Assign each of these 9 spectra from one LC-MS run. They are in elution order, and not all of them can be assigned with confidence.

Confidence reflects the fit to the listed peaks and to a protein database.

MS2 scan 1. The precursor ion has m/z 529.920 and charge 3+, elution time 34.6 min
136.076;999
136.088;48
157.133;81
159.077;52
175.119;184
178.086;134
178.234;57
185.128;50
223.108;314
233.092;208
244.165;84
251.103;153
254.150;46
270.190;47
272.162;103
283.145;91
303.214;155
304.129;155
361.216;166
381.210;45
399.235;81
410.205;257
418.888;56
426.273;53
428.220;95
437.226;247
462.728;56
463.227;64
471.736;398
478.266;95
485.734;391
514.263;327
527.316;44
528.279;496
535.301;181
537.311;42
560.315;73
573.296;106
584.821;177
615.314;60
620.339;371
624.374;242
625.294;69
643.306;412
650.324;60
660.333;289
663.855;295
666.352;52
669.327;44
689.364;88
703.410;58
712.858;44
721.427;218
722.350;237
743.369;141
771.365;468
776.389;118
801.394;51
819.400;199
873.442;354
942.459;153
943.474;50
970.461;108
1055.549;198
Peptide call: YSALLS(+79.97)PSEQEKR
Certainty: confident, 99%
Modified residues: phosphorylation on S6 | Elemental formula: C65H107N18O26P | Protein's organism: Mus musculus | Order taken from the database: Y1-S2, A3-S6, Q10-E11
Peak assignments:
136.076;999 <imm Y>
136.088;48 <?>
157.133;81 <internal AL-CO>
159.077;52 <internal SA>
175.119;184 <y1>
178.086;134 <?>
178.234;57 <?>
185.128;50 <internal AL>
223.108;314 <a2>
233.092;208 <b2-H2O>
244.165;84 <?>
251.103;153 <b2>
254.150;46 <internal SAL-H2O>
270.190;47 <?>
272.162;103 <internal SAL>
283.145;91 <?>
303.214;155 <y2>
304.129;155 <b3-H2O>
361.216;166 <?>
381.210;45 <?>
399.235;81 <?>
410.205;257 <?>
418.888;56 <?>
426.273;53 <?>
428.220;95 <y7-H2O++>
437.226;247 <y7++>
462.728;56 <?>
463.227;64 <?>
471.736;398 <y8-H3PO4++>
478.266;95 <?>
485.734;391 <?>
514.263;327 <?>
527.316;44 <?>
528.279;496 <y9-H3PO4++>
535.301;181 <?>
537.311;42 <?>
560.315;73 <y4>
573.296;106 <?>
584.821;177 <y10-H3PO4++>
615.314;60 <?>
620.339;371 <y11-H3PO4++>
624.374;242 <?>
625.294;69 <y10-NH3++>
643.306;412 <?>
650.324;60 <?>
660.333;289 <?>
663.855;295 <y12-H3PO4++>
666.352;52 <?>
669.327;44 <y11++>
689.364;88 <y5>
703.410;58 <?>
712.858;44 <?>
721.427;218 <?>
722.350;237 <?>
743.369;141 <?>
771.365;468 <?>
776.389;118 <y6>
801.394;51 <?>
819.400;199 <?>
873.442;354 <y7>
942.459;153 <y8-H3PO4>
943.474;50 <?>
970.461;108 <?>
1055.549;198 <y9-H3PO4>

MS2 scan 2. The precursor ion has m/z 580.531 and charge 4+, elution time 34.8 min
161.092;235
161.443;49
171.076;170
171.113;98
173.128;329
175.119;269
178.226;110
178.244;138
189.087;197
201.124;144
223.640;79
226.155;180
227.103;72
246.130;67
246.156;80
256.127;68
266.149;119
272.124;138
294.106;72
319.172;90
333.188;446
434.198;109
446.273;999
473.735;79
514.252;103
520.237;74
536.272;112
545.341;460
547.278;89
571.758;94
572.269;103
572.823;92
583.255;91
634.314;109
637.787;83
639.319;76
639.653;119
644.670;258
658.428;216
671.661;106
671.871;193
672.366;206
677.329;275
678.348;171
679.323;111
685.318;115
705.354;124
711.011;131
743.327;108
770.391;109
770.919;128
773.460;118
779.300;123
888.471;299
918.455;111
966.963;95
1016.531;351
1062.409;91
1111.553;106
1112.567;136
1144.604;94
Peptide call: TSTPTGHGAS(+79.97)PTKQDDLVISAR
Certainty: leaning, 80%
Next best: TST(+79.97)PTGHGASPTKQDDLVISAR, doubtful, 10%; TSTPT(+79.97)GHGASPTKQDDLVISAR, doubtful, 5%
Protein's organism: Mus musculus
Peak assignments (first sequence):
161.092;235 <a2>
161.443;49 <?>
171.076;170 <b2-H2O>
171.113;98 <?>
173.128;329 <internal IS-CO>
175.119;269 <y1>
178.226;110 <?>
178.244;138 <?>
189.087;197 <b2>
201.124;144 <internal IS>
223.640;79 <y4++>
226.155;180 <?>
227.103;72 <?>
246.130;67 <?>
246.156;80 <y2>
256.127;68 <?>
266.149;119 <?>
272.124;138 <b3-H2O>
294.106;72 <?>
319.172;90 <?>
333.188;446 <y3>
434.198;109 <?>
446.273;999 <y4>
473.735;79 <?>
514.252;103 <?>
520.237;74 <?>
536.272;112 <?>
545.341;460 <y5>
547.278;89 <?>
571.758;94 <?>
572.269;103 <?>
572.823;92 <y10++>
583.255;91 <?>
634.314;109 <?>
637.787;83 <?>
639.319;76 <?>
639.653;119 <?>
644.670;258 <?>
658.428;216 <y6>
671.661;106 <?>
671.871;193 <y12++>
672.366;206 <?>
677.329;275 <y19+++>
678.348;171 <?>
679.323;111 <?>
685.318;115 <internal PTKQDD>
705.354;124 <?>
711.011;131 <y20+++>
743.327;108 <?>
770.391;109 <?>
770.919;128 <?>
773.460;118 <?>
779.300;123 <?>
888.471;299 <?>
918.455;111 <?>
966.963;95 <y18++>
1016.531;351 <y9>
1062.409;91 <?>
1111.553;106 <?>
1112.567;136 <?>
1144.604;94 <?>

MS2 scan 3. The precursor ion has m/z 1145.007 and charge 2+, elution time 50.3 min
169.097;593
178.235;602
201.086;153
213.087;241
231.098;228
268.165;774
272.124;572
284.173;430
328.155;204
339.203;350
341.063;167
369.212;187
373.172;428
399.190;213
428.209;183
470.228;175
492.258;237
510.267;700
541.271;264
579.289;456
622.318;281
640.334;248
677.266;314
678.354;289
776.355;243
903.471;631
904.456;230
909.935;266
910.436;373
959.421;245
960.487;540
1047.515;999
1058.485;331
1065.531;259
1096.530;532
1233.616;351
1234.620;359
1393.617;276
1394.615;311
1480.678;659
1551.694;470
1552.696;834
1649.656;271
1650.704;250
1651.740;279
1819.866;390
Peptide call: AAETPAVASC(+57.02)WSGPQVS(+79.97)PEHK
Certainty: confident, 99%
Modified residues: carbamidomethylation on C10 and phosphorylation on S17 | Elemental formula: C95H146N27O35PS | Protein's organism: Mus musculus | Order taken from the database: A1-E3, A8-S12, G13-V16, P18-E19, H20-K21
Peak assignments:
169.097;593 <internal PA>
178.235;602 <?>
201.086;153 <internal AE>
213.087;241 <internal ET-H2O>
231.098;228 <internal ET>
268.165;774 <internal PAV>
272.124;572 <b3>
284.173;430 <y2>
328.155;204 <?>
339.203;350 <internal PAVA>
341.063;167 <?>
369.212;187 <internal TPAV>
373.172;428 <b4>
399.190;213 <internal AETP>
428.209;183 <?>
470.228;175 <b5>
492.258;237 <y4-H2O>
510.267;700 <y4>
541.271;264 <b6>
579.289;456 <y5-H3PO4>
622.318;281 <b7-H2O>
640.334;248 <b7>
677.266;314 <y5>
678.354;289 <y6-H3PO4>
776.355;243 <y14-H3PO4++>
903.471;631 <y8-H3PO4>
904.456;230 <?>
909.935;266 <y17-H3PO4++>
910.436;373 <y17-H3PO4++ isotope>
959.421;245 <?>
960.487;540 <y9-H3PO4>
1047.515;999 <y10-H3PO4>
1058.485;331 <y9>
1065.531;259 <?>
1096.530;532 <?>
1233.616;351 <y11-H3PO4>
1234.620;359 <y11-H3PO4 isotope>
1393.617;276 <y12-H3PO4>
1394.615;311 <y12-H3PO4 isotope>
1480.678;659 <y13-H3PO4>
1551.694;470 <y14-H3PO4>
1552.696;834 <y14-H3PO4 isotope>
1649.656;271 <y14>
1650.704;250 <?>
1651.740;279 <?>
1819.866;390 <?>

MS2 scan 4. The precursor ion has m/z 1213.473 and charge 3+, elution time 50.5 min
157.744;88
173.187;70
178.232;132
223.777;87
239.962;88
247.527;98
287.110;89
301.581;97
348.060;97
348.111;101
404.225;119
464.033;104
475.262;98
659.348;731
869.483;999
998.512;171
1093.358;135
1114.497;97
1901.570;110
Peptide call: S(+79.97)QSELDDQHDYDSVAS(+79.97)DEDTDQEPLPSAGATR
Certainty: doubtful, 5%
Next best: S(+79.97)QSELDDQHDYDS(+79.97)VASDEDTDQEPLPSAGATR, doubtful, 5%; S(+79.97)QS(+79.97)ELDDQHDYDSVASDEDTDQEPLPSAGATR, doubtful, 5%; SQS(+79.97)ELDDQHDYDSVAS(+79.97)DEDTDQEPLPSAGATR, doubtful, 5%
Peak assignments (first sequence):
157.744;88 <?>
173.187;70 <?>
178.232;132 <?>
223.777;87 <?>
239.962;88 <?>
247.527;98 <?>
287.110;89 <?>
301.581;97 <?>
348.060;97 <?>
348.111;101 <?>
404.225;119 <y4>
464.033;104 <?>
475.262;98 <y5>
659.348;731 <y7>
869.483;999 <y9>
998.512;171 <?>
1093.358;135 <?>
1114.497;97 <?>
1901.570;110 <?>

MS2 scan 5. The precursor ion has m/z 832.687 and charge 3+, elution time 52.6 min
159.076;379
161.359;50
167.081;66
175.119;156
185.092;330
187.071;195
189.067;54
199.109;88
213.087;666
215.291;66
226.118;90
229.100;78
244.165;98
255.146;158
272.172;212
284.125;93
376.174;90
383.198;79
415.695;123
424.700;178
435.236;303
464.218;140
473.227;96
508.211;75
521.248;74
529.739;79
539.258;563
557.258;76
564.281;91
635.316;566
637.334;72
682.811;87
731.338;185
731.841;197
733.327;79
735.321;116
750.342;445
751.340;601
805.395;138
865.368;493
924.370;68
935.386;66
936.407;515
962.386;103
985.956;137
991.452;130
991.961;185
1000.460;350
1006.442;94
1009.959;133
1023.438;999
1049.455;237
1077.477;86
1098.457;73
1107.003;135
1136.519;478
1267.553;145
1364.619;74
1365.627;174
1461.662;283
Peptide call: GEPDPERSS(+79.97)PPMLSADDAEYPR
Certainty: leaning, 80%
Next best: GEPDPERS(+79.97)SPPMLSADDAEYPR, doubtful, 15%
Protein's organism: Mus musculus
Peak assignments (first sequence):
159.076;379 <a2>
161.359;50 <?>
167.081;66 <?>
175.119;156 <y1>
185.092;330 <internal PD-CO>
187.071;195 <b2>
189.067;54 <?>
199.109;88 <?>
213.087;666 <internal PD>
215.291;66 <?>
226.118;90 <?>
229.100;78 <internal PM>
244.165;98 <?>
255.146;158 <y2-NH3>
272.172;212 <y2>
284.125;93 <b3>
376.174;90 <?>
383.198;79 <?>
415.695;123 <?>
424.700;178 <?>
435.236;303 <y3>
464.218;140 <?>
473.227;96 <?>
508.211;75 <?>
521.248;74 <?>
529.739;79 <?>
539.258;563 <?>
557.258;76 <?>
564.281;91 <y4>
635.316;566 <y5>
637.334;72 <?>
682.811;87 <y12++>
731.338;185 <y13++>
731.841;197 <b14-H3PO4++>
733.327;79 <?>
735.321;116 <?>
750.342;445 <y6>
751.340;601 <?>
805.395;138 <?>
865.368;493 <y7>
924.370;68 <?>
935.386;66 <?>
936.407;515 <y8>
962.386;103 <?>
985.956;137 <?>
991.452;130 <?>
991.961;185 <?>
1000.460;350 <y18-H3PO4++>
1006.442;94 <?>
1009.959;133 <?>
1023.438;999 <y9>
1049.455;237 <y18++>
1077.477;86 <?>
1098.457;73 <y19-NH3++>
1107.003;135 <?>
1136.519;478 <y10>
1267.553;145 <y11>
1364.619;74 <y12>
1365.627;174 <?>
1461.662;283 <y13>

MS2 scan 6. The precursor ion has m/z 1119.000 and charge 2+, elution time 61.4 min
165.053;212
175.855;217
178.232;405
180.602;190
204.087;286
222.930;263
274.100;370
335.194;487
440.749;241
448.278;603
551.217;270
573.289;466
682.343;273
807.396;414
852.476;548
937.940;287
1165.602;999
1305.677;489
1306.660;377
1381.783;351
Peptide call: AASADSTTEGT(+79.97)PTDGFTVLSTK
Certainty: tentative, 55%
Peak assignments:
165.053;212 <?>
175.855;217 <?>
178.232;405 <?>
180.602;190 <?>
204.087;286 <?>
222.930;263 <?>
274.100;370 <?>
335.194;487 <y3>
440.749;241 <?>
448.278;603 <y4>
551.217;270 <?>
573.289;466 <?>
682.343;273 <?>
807.396;414 <?>
852.476;548 <y8>
937.940;287 <?>
1165.602;999 <y11>
1305.677;489 <y13-H3PO4>
1306.660;377 <?>
1381.783;351 <?>

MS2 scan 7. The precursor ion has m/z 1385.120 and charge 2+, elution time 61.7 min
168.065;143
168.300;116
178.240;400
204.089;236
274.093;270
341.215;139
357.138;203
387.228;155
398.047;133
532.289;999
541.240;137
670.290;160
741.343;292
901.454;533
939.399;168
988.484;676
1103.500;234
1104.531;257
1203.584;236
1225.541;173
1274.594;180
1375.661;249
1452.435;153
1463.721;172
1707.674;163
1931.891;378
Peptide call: TVSVEGDAPGSDLS(+79.97)TAVDSPGSQPPYR
Certainty: doubtful, 25%
Next best: TVSVEGDAPGSDLST(+79.97)AVDSPGSQPPYR, doubtful, 20%; TVSVEGDAPGS(+79.97)DLSTAVDSPGSQPPYR, doubtful, 10%
Peak assignments (first sequence):
168.065;143 <?>
168.300;116 <?>
178.240;400 <?>
204.089;236 <?>
274.093;270 <?>
341.215;139 <?>
357.138;203 <internal PGSD>
387.228;155 <b4>
398.047;133 <?>
532.289;999 <y4>
541.240;137 <?>
670.290;160 <?>
741.343;292 <b8-H2O>
901.454;533 <y8>
939.399;168 <?>
988.484;676 <y9>
1103.500;234 <y10>
1104.531;257 <?>
1203.584;236 <?>
1225.541;173 <?>
1274.594;180 <?>
1375.661;249 <?>
1452.435;153 <?>
1463.721;172 <?>
1707.674;163 <?>
1931.891;378 <?>

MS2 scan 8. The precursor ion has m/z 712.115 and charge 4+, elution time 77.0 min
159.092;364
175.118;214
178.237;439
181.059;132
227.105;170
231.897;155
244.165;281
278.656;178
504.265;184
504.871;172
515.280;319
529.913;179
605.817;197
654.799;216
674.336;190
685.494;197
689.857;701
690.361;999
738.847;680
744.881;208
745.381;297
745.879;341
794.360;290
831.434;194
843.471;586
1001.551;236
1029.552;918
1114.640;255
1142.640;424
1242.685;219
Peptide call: LIRPEYAWIVQPASGAVSDRPGAS(+79.97)PK
Certainty: tentative, 45%
Next best: LIRPEYAWIVQPASGAVS(+79.97)DRPGASPK, doubtful, 10%
Peak assignments (first sequence):
159.092;364 <imm W>
175.118;214 <?>
178.237;439 <?>
181.059;132 <?>
227.105;170 <?>
231.897;155 <?>
244.165;281 <y2>
278.656;178 <?>
504.265;184 <?>
504.871;172 <?>
515.280;319 <b8++>
529.913;179 <?>
605.817;197 <y13-H3PO4++>
654.799;216 <y13++>
674.336;190 <?>
685.494;197 <?>
689.857;701 <y15-H3PO4++>
690.361;999 <y15-H3PO4++ isotope>
738.847;680 <y15++>
744.881;208 <?>
745.381;297 <?>
745.879;341 <?>
794.360;290 <y16-NH3++>
831.434;194 <?>
843.471;586 <b7>
1001.551;236 <a8>
1029.552;918 <b8>
1114.640;255 <a9>
1142.640;424 <b9>
1242.685;219 <?>

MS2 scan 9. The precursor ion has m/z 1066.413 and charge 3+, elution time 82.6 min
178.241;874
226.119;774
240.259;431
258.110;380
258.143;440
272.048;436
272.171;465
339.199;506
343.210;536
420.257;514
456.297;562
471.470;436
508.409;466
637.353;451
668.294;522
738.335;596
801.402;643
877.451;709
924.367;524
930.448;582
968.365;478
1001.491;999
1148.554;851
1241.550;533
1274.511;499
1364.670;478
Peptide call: no peptide assigned

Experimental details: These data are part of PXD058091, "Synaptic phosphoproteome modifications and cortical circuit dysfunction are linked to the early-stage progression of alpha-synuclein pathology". The sample is from Mus musculus. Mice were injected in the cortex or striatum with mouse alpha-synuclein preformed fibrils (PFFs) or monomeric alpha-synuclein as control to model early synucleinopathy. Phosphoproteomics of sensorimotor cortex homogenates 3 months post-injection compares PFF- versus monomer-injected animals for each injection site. Sample conditions: strain: C57; material: sensorimotor cortex homogenate; treatment: alpha-synuclein preformed fibrils; time: 3 months post-injection; extract: phosphopeptide enrichment (PolyMAC). Digestion enzyme: trypsin. Peptides were fragmented with HCD and the spectra were recorded on Orbitrap Fusion Lumos.